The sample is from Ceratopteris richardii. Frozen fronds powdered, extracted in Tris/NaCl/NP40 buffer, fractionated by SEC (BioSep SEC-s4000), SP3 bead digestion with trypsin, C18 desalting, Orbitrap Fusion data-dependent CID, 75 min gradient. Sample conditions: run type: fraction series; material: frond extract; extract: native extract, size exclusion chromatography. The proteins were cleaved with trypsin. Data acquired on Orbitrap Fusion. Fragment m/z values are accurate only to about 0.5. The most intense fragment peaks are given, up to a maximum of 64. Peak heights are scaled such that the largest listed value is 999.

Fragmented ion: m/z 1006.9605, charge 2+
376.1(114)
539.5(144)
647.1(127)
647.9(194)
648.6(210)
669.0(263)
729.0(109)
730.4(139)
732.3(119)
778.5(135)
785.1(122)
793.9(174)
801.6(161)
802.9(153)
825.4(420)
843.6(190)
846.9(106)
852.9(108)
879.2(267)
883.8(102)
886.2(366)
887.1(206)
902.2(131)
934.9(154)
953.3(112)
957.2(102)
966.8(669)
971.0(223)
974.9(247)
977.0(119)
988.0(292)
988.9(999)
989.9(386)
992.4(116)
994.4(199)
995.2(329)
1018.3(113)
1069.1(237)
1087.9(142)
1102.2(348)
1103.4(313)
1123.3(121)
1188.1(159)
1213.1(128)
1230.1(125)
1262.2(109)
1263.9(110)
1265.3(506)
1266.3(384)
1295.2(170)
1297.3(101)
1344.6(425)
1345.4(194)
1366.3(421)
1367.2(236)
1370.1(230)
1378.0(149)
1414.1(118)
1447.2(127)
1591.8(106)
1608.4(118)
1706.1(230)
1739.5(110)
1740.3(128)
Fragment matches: 647.1: b6 | 669.0: y5 | 825.4: y7 | 988.0: y8 | 1102.2: y9 | 1265.3: y10 | 1266.3: y10 M+1 | 1344.6: b12 | 1366.3: y11 | 1367.2: y11 M+1 | 1608.4: y13
Match: SAVM(ox)ELTYNYGVTEYEK, probability 0.90
Chemical formula: C89H133N19O32S
Precursor mass error: -1.0 ppm
Bonds covered: 7 of 16
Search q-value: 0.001
Protein: Lactoylglutathione lyase (KP509_04G088800, A0A8T2V280)
Taxon: Ceratopteris richardii